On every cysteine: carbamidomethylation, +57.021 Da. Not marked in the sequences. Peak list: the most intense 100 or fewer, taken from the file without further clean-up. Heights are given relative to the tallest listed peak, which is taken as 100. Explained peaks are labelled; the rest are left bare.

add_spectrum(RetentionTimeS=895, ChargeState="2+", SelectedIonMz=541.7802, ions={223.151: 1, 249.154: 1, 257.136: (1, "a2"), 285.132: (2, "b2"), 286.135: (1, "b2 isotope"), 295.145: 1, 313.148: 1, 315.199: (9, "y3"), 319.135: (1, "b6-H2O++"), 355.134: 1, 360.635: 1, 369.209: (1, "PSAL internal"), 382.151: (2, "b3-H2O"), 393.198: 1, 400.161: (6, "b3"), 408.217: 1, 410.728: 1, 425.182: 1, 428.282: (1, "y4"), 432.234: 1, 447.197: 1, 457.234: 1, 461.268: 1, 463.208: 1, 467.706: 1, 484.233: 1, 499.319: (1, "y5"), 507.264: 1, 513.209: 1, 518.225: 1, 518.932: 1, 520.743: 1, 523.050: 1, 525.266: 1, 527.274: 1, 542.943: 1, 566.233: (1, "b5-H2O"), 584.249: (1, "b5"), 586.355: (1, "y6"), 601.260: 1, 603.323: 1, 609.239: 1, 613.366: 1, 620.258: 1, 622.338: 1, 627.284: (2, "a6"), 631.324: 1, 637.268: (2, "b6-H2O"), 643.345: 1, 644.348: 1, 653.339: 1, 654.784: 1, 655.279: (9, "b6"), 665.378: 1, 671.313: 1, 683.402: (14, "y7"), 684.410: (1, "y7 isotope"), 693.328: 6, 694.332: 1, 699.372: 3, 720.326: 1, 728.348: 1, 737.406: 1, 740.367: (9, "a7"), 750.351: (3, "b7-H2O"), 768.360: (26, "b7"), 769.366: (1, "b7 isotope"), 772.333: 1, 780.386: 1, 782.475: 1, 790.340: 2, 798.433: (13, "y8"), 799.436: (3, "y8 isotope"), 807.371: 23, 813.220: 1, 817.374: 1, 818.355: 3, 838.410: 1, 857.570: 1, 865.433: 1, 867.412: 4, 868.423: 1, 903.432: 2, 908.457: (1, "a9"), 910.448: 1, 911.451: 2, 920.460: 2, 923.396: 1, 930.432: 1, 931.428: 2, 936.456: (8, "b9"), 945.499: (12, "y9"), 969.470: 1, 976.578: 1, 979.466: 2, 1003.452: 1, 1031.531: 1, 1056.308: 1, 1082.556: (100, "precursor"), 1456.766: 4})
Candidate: HFDPSALPAK (99%)
PTMs: none; Monoisotopic mass: 1081.5556 Da; Precursor error: -9.0 ppm; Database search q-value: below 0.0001; Source protein: Nuclear segregation protein (PDIGIT_LOCUS7696, A0A9W4UHY6); Protein positions: 318-327; Order not fixed by the main ion series: P8-A9

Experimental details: This one is from Periconia digitata. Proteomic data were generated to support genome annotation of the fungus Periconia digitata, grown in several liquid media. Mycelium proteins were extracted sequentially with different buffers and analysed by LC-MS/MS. The enzyme used for digestion was trypsin. MS instrument: timsTOF Pro.